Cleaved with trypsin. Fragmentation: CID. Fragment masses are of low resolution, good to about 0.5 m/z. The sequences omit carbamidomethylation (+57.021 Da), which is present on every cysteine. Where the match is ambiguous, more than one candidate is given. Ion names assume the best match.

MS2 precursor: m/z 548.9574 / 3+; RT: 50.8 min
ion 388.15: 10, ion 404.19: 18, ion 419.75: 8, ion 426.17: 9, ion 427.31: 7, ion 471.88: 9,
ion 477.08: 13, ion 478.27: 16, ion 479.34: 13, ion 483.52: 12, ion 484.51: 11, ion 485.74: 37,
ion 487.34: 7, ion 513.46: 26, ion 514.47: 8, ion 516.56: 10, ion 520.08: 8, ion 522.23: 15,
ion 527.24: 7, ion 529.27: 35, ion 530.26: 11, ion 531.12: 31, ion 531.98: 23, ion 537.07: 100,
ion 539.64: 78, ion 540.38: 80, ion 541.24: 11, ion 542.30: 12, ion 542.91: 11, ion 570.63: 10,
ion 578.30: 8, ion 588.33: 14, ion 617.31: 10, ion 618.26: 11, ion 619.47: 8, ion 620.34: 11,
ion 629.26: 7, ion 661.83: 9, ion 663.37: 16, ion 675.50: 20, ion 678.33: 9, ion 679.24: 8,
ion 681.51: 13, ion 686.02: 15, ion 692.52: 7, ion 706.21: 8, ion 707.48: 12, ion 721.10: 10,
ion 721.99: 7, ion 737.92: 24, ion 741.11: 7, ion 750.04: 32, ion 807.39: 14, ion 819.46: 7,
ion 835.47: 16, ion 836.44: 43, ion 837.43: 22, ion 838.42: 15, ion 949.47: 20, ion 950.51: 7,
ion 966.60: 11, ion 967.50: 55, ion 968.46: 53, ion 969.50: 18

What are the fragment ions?
y3 388.15
y4 487.34
y5 588.33
y6 675.50
y7²⁺ 419.75
y8 967.50
y11²⁺ 661.83
b6 678.33
b7 807.39
b7²⁺ 404.19
b8²⁺ 485.74
b9²⁺ 529.27
b11²⁺ 629.26
b12²⁺ 686.02
b13²⁺ 750.04
b13-H2O²⁺ 741.11

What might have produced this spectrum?
AHNELLEYSTVLQK (confidence 0.99)

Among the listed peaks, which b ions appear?
b6, b7, b8, b9, b11, b12 and b13.

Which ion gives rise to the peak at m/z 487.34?
mz=487.34; ion=y4; description=the last 4 residues (VLQK), charge 1+

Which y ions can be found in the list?
y3, y4, y5, y6, y7, y8 and y11.